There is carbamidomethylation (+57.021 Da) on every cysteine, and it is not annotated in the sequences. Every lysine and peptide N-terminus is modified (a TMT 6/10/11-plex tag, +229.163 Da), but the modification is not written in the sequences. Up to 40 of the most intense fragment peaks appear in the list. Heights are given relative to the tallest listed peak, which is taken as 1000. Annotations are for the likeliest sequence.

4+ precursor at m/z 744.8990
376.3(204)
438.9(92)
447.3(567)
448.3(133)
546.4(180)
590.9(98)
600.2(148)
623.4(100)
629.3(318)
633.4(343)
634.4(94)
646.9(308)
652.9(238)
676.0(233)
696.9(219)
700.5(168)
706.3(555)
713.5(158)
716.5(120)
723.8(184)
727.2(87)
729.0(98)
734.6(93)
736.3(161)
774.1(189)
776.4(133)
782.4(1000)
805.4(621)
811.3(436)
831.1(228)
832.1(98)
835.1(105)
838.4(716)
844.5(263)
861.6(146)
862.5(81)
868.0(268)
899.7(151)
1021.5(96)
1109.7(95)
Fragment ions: y1+ +K 376.3 | y2+ +A 447.3 | y3+ +V 546.4 | y4+ +S 633.4 | y6+ +LD 861.6 | y7+ +C 1021.5 | b4++ 438.9 | b10++ 774.1 | b11++ +N 831.1 | b12++ +H 899.7 | b13+++ +S 629.3 | b15+++ +AC 706.3 | b17+++ +LD 782.4 | b18+++ +S 811.3 | b20+++ +VA 868.0 | b8++ or b14+++ 652.9 | y6-NH3+ or b19+++ 844.5 | y2+ 13C 448.3 | y4+ 13C 634.4 | y6+ 13C 862.5
Candidate: DSSKPPFSLENHSACLDSVAK - high, 99%
Molecular formula: C121[13C]12H213N30[15N]3O41S; Error: +1.3 ppm; Explained intensity: 59%; Species: Homo sapiens; Precursor neutral mass: 2975.567 Da; Residues whose order the peaks leave open: D1-K4, P5-E10, L16-D17

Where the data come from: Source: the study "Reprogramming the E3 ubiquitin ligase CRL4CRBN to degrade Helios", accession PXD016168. Species sampled: Homo sapiens. The sample: run type: fraction series; strain: Jurkat; material: cells; health: T-cell acute lymphoblastic leukemia cell line; time: 4 hours; tmt channels: vehicle (DMSO) x3, ALV1 1 µM, ALV2 1 µM; fraction: 1. Cleaved with trypsin. Fragmentation: CID; instrument: Orbitrap Fusion Lumos. Fragment m/z values are accurate only to about 0.5.